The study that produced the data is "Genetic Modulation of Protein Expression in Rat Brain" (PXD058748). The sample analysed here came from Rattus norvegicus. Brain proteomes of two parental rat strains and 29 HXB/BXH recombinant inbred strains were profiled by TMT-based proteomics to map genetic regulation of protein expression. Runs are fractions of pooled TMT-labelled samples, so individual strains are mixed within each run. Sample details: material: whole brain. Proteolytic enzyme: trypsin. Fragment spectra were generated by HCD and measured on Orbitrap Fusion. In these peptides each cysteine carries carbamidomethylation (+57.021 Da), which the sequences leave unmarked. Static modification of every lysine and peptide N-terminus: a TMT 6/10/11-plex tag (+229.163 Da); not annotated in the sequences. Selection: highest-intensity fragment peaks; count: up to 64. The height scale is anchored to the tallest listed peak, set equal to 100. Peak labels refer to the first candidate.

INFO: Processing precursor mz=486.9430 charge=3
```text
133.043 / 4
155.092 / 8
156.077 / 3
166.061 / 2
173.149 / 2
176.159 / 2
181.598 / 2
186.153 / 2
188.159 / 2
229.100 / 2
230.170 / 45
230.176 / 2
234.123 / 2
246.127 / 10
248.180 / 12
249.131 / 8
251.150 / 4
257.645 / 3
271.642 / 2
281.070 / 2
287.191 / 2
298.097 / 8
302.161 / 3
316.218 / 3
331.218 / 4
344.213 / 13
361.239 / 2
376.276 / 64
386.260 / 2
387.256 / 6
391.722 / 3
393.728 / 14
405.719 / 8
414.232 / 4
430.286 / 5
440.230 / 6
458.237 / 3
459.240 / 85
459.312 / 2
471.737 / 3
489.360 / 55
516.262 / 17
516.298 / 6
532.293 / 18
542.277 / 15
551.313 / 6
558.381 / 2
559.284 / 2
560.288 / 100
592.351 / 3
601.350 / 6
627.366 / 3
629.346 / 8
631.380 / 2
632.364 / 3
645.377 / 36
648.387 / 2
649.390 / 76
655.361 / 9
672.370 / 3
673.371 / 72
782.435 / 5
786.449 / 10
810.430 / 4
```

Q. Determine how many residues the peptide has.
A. 8 residues long.

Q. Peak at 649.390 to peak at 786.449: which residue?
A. A difference of 137.059 is observed; it matches histidine (H), residue mass 137.059.

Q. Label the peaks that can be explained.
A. 133.043 (imm C(cam)), 230.170 (tag ion), 251.150 (LH internal), 298.097 (HC internal), 316.218 (a1), 344.213 (b1), 376.276 (y1), 393.728 (y4²⁺), 405.719 (b5²⁺), 459.240 (b2), 489.360 (y2), 532.293 (a3), 542.277 (b7²⁺), 560.288 (b3), 631.380 (y3-H2O), 632.364 (y3-NH3), 645.377 (a4), 649.390 (y3), 655.361 (b4-H2O), 673.371 (b4), 782.435 (a5), 786.449 (y4), 810.430 (b5)

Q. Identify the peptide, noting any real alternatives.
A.
#1 NDTLHCLK (99%)

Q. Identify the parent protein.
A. UPF2, regulator of nonsense mediated mRNA decay (Upf2, A0ABK0L3P4), residues 688 to 695.

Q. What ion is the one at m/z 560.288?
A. m/z 560.288 is identified as b3, representing the first 3 residues (NDT), charge 1+.

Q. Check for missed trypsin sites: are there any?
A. It has none.